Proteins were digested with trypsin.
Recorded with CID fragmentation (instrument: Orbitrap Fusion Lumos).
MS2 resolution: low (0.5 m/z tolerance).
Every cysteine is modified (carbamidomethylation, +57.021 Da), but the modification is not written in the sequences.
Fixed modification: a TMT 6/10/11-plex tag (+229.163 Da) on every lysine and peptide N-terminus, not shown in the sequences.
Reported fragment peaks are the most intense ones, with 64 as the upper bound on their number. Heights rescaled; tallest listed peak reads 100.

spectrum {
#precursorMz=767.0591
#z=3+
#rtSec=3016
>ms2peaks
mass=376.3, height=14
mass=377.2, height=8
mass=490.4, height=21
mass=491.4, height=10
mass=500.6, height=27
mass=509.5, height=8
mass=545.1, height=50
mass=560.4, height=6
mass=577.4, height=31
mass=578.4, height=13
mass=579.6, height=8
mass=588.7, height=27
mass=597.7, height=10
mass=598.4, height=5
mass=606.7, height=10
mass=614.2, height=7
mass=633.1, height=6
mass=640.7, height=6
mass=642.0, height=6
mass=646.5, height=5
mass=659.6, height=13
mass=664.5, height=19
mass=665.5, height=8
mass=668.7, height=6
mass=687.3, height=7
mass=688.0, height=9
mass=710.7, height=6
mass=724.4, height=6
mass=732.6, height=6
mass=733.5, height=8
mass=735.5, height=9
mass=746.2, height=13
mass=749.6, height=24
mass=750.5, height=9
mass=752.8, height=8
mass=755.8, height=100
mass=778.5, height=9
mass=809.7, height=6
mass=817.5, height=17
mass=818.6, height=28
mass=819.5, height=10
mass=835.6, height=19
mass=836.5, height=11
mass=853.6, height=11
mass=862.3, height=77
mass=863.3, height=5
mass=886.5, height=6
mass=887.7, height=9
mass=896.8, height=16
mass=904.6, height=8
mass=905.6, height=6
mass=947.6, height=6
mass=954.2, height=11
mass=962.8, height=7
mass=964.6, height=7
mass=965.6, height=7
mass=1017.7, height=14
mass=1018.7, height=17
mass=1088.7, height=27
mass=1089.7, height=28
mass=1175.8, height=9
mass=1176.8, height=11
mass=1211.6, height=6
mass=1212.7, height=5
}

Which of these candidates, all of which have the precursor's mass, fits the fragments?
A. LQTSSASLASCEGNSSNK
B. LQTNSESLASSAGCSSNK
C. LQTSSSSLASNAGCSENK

A, i.e. LQTSSASLASCEGNSSNK.

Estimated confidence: 0.99
Peak assignments: y1 (376.3), y2 (490.4), b9++ (545.1), y3-NH3 (560.4), y3 (577.4), y3 iso1 (578.4), b10++ (588.7), y9++ (606.7), y10++ (642.0), y4-H2O (646.5), b11-H2O++ or b4 (659.6), y4 (664.5), y4 iso1 (665.5), b11++ (668.7), y5 (778.5), b6 (817.5), b14++ or y6-NH3 (818.6), y6 (835.6), y6 iso1 (836.5), b15++ (862.3), b7-H2O (886.5), b7 (904.6), y7-NH3 (947.6), y7 (964.6), b8 (1017.7), b9 (1088.7), b10 (1175.8), y9 (1211.6), y9 iso1 (1212.7)